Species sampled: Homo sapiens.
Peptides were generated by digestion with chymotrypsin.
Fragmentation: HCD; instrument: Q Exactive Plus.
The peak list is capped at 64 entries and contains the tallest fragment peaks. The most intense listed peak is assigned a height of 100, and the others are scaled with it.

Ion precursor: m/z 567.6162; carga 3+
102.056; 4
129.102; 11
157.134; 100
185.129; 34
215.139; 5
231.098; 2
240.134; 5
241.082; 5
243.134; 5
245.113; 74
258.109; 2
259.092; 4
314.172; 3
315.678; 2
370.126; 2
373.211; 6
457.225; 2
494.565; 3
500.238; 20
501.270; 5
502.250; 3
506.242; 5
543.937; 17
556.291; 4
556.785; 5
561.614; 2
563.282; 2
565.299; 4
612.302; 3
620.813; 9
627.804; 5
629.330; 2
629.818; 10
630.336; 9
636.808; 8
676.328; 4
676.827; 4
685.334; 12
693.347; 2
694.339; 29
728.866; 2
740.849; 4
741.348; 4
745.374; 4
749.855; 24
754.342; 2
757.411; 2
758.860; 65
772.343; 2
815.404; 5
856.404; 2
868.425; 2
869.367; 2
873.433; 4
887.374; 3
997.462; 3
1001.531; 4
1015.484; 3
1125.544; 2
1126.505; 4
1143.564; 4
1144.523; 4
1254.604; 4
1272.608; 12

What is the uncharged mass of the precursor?
1699.827 Da, where the mass equals 3 times (m/z − 1.00728).

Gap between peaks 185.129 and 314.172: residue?
Observed difference: 129.043. Matching residue: glutamate (E). Residue mass: 129.043.

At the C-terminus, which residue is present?
E (glutamate).

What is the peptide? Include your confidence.
ALEEEQKQDKEKPE, 0.99

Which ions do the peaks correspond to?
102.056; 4 [immonium E]
129.102; 11 [unknown]
157.134; 100 [a2]
185.129; 34 [b2]
215.139; 5 [LE-CO internal]
231.098; 2 [EE-CO internal]
240.134; 5 [unknown]
241.082; 5 [EE-H2O internal]
243.134; 5 [LE internal]
245.113; 74 [y2]
258.109; 2 [EQ internal]
259.092; 4 [EE internal]
314.172; 3 [b3]
315.678; 2 [y5++]
370.126; 2 [unknown]
373.211; 6 [y3]
457.225; 2 [unknown]
494.565; 3 [unknown]
500.238; 20 [unknown]
501.270; 5 [y8++]
502.250; 3 [y4]
506.242; 5 [y12+++]
543.937; 17 [y13+++]
556.291; 4 [y9-H2O++]
556.785; 5 [y9-NH3++]
561.614; 2 [p-H2O+++]
563.282; 2 [unknown]
565.299; 4 [y9++]
612.302; 3 [unknown]
620.813; 9 [y10-H2O++]
627.804; 5 [unknown]
629.330; 2 [unknown]
629.818; 10 [y10++]
630.336; 9 [unknown]
636.808; 8 [unknown]
676.328; 4 [unknown]
676.827; 4 [unknown]
685.334; 12 [y11-H2O++]
693.347; 2 [unknown]
694.339; 29 [y11++]
728.866; 2 [b12++]
740.849; 4 [unknown]
741.348; 4 [unknown]
745.374; 4 [y6]
749.855; 24 [y12-H2O++]
754.342; 2 [unknown]
757.411; 2 [unknown]
758.860; 65 [y12++]
772.343; 2 [unknown]
815.404; 5 [y13++]
856.404; 2 [y7-NH3]
868.425; 2 [unknown]
869.367; 2 [unknown]
873.433; 4 [y7]
887.374; 3 [unknown]
997.462; 3 [unknown]
1001.531; 4 [y8]
1015.484; 3 [unknown]
1125.544; 2 [unknown]
1126.505; 4 [unknown]
1143.564; 4 [unknown]
1144.523; 4 [unknown]
1254.604; 4 [unknown]
1272.608; 12 [unknown]